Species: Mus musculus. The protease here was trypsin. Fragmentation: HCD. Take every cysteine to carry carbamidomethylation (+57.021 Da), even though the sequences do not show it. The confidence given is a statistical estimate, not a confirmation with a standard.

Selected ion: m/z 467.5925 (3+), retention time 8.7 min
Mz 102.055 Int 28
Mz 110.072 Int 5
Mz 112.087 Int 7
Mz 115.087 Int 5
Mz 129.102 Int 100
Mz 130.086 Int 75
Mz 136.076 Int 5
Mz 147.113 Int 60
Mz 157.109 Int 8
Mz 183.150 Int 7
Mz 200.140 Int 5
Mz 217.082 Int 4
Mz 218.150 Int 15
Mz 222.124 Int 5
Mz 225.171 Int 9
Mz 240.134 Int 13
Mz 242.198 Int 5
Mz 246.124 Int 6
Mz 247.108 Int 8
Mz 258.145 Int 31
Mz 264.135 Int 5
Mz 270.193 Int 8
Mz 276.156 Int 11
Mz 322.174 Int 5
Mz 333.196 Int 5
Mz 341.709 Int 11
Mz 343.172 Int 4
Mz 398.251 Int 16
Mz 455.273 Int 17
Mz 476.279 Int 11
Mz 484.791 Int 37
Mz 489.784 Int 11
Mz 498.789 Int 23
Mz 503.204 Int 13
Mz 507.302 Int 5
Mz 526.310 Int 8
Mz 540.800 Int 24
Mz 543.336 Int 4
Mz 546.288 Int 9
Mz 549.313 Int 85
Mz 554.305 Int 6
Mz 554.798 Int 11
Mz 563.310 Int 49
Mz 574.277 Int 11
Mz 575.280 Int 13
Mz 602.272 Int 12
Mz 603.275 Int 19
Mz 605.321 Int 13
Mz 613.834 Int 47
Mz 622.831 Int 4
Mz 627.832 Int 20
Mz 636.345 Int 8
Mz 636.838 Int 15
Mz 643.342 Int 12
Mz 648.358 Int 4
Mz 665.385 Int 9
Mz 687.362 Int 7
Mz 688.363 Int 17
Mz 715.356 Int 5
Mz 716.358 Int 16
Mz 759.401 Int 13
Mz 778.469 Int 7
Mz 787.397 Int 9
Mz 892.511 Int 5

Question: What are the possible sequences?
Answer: RIQQRLNSEEK
Estimated confidence: 0.99
Next best: none

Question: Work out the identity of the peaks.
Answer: [(102.055, "imm E"), (112.087, "imm R-17"), (129.102, "y1-18"), (130.086, "y1-17"), (147.113, "y1"), (217.082, "int(SE)"), (242.198, "a2"), (258.145, "y2-18"), (270.193, "b2"), (276.156, "y2"), (333.196, "b5-17(2+)"), (341.709, "b5(2+)"), (398.251, "b3"), (455.273, "b7(2+)"), (489.784, "b8-18(2+)"), (498.789, "b8(2+)"), (526.310, "b4"), (554.305, "b9-18(2+)"), (554.798, "b9-17(2+)"), (563.310, "b9(2+)"), (613.834, "y10-18(2+)"), (622.831, "y10(2+)"), (627.832, "b10(2+)"), (665.385, "b5-17"), (778.469, "b6-17"), (892.511, "b7-17")]

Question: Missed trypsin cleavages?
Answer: n = 2; after R1 and R5.

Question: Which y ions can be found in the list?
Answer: y1, y2 and y10.